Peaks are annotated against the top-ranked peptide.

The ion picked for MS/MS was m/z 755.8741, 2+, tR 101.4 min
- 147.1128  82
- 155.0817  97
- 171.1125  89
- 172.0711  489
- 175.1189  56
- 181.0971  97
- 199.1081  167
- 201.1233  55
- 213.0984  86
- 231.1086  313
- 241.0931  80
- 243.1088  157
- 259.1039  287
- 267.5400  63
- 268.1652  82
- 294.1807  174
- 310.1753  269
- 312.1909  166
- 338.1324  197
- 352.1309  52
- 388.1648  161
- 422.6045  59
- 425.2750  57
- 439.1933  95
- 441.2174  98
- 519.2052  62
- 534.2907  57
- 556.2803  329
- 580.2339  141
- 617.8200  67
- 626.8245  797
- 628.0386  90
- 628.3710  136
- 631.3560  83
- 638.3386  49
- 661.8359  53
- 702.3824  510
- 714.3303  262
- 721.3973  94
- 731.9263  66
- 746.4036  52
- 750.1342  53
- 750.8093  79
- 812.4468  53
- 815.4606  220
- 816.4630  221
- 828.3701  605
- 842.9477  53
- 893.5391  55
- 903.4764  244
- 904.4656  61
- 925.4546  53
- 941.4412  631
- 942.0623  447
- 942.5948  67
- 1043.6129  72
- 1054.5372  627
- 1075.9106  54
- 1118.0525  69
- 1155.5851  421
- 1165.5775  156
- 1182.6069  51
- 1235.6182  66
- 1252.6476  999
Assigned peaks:
mz,ion
147.11,y1
310.18,y2
441.22,y3
714.33,y5
828.37,y6
941.44,y7
1054.54,y8
1155.59,y9
1252.65,y10
626.82,y10²⁺
172.07,b2
259.10,b3
1235.62,y10-NH3
617.82,y10-H2O²⁺
661.84,y11-NH3²⁺
241.09,b3-H2O
439.19,b5-H2O
231.11,a3
171.11,internal PT-CO
181.10,internal PT-H2O
199.11,internal PT
294.18,internal PTL-H2O
312.19,internal PTL
388.16,internal LNC(cam)
425.28,internal PTLL
519.21,internal NC(cam)LM
Proposed sequence: (carb)-AGSPTLLNC(cam)LMYK, 99%
PTMs: carbamylation on the N-terminus and carbamidomethylation on C9 | Elemental formula: C65H107N17O20S2 | Cleavages seen: 10 of 12 | Source protein: Dolichyl-diphosphooligosaccharide--protein glycosyltransferase subunit STT3B (STT3B, Q8TCJ2) | Location: 707-719 | Species: Homo sapiens | Neutral mass: 1509.734 Da

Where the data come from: Derived from Homo sapiens. Sample details: strain: NB4; material: cells; medium: RPMI-1640; method: label-free nanoLC-MS/MS, Q Exactive, Top10 HCD. Protein digestion was performed with trypsin. The experiment used HCD for fragmentation.